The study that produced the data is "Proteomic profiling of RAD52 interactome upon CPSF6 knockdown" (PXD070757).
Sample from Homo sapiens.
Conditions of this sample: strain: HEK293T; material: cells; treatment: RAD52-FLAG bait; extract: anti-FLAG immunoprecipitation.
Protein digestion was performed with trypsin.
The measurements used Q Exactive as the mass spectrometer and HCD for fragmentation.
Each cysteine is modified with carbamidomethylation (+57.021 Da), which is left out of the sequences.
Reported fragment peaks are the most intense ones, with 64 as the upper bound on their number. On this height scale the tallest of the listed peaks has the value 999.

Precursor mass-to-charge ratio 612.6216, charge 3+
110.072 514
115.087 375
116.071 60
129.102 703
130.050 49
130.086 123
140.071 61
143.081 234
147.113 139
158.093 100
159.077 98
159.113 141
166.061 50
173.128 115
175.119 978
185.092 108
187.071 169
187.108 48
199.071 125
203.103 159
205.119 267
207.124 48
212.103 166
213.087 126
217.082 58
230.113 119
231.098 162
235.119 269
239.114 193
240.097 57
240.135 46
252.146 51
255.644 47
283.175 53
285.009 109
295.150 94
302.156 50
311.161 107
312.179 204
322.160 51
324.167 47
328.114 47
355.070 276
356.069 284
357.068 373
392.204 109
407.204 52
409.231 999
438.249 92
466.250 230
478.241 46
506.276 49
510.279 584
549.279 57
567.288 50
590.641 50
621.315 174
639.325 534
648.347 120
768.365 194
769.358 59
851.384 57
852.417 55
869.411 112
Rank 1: AASVHTVGEDTEETPHR (confidence 99%)
Precursor error: -0.9 ppm; Explained intensity: 69%; Bond coverage: 11 of 16; Source protein: Ribonucleases P/MRP protein subunit POP1 (POP1, Q99575); Protein positions: 449-465; Organism: Homo sapiens; Measured neutral mass: 1834.843 Da; Stretches of unproven order: V4-T6, V7-E9
Peaks accounted for: y3 = 409.231; y1 = 175.119; y4 = 510.279; y5 = 639.325; immonium H = 110.072; a2 = 115.087; internal-PH = 235.119; y3++ = 205.119; b2 = 143.081; y2 = 312.179; y6 = 768.365; internal-HT = 239.114; y5-H2O = 621.315; internal-GE = 187.071; b3-H2O = 212.103; internal-TE = 231.098; internal-TE-CO = 203.103; internal-SV-CO = 159.113; internal-TE-H2O = 213.087; internal-DT-H2O = 199.071; b7-H2O = 648.347; b3 = 230.113; y7 = 869.411; y3-NH3 = 392.204; y5-H2O++ = 311.161; y1-NH3 = 158.093; internal-AS = 159.077; y2-NH3 = 295.150; internal-DT = 217.082; b6-H2O = 549.279; b9 = 852.417; b6 = 567.288; internal-SV = 187.108; internal-PH-CO = 207.124; internal-SVH = 324.167; y4++ = 255.644